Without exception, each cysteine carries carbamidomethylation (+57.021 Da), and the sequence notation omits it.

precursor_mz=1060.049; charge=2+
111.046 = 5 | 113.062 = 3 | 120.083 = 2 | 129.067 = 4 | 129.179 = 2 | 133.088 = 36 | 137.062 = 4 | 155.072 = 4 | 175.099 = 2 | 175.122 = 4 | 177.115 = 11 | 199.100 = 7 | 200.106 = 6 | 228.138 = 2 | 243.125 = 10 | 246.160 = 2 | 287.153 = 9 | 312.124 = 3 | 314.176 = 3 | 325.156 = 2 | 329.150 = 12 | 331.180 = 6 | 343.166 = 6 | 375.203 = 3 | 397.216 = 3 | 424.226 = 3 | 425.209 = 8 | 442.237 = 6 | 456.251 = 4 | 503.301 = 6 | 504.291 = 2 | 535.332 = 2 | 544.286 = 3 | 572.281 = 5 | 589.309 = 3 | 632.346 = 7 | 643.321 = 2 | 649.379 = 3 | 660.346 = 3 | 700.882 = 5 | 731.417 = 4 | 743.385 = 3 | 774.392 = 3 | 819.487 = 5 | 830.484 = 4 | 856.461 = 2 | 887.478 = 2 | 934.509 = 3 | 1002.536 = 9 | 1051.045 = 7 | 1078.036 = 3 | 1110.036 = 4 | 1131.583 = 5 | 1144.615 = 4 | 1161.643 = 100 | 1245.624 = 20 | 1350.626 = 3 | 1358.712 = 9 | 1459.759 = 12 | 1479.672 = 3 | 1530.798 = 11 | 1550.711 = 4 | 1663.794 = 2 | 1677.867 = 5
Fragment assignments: {"y12": 1245.624, "b3": 329.150, "y14": 1459.759, "y15": 1530.798, "y13": 1358.712, "y10": 1002.536, "b4-NH3": 425.209, "prec-H2O^2+": 1051.045, "y6": 632.346, "b2": 200.106, "b4": 442.237, "y5": 503.301, "y16": 1677.867, "y11": 1131.583, "b5-NH3": 572.281, "y7": 731.417, "y8": 830.484, "y1": 175.122, "b7-H2O": 743.385, "b6": 660.346, "b3-NH3": 312.124, "b5": 589.309, "b4-H2O": 424.226, "internal AEL": 314.176, "b6-NH3": 643.321, "b8-H2O": 856.461, "y2": 246.160, "imm. F": 120.083}
Best hit: QAELFATINEGDVVEGTVAR
Confidence in the match: 99%
PTMs: none | Bonds covered: 15 of 19 | Protein's organism: Brochothrix thermosphacta | Precursor neutral mass: 2118.083 Da | Order not shown by the fragments: Q1-A2, G11-D12, G16-V18

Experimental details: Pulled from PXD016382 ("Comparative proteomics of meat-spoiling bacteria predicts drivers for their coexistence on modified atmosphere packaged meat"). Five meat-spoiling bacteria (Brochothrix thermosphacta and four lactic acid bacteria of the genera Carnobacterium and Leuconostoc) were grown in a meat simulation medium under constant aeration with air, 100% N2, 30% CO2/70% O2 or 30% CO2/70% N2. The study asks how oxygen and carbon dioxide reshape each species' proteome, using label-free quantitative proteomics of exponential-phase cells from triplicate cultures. Recorded for this sample: material: bacterial cells; medium: meat simulation medium; time: exponential growth phase. Digestion enzyme: trypsin. The mass spectrometer used was Q Exactive HF-X, with HCD as the fragmentation method.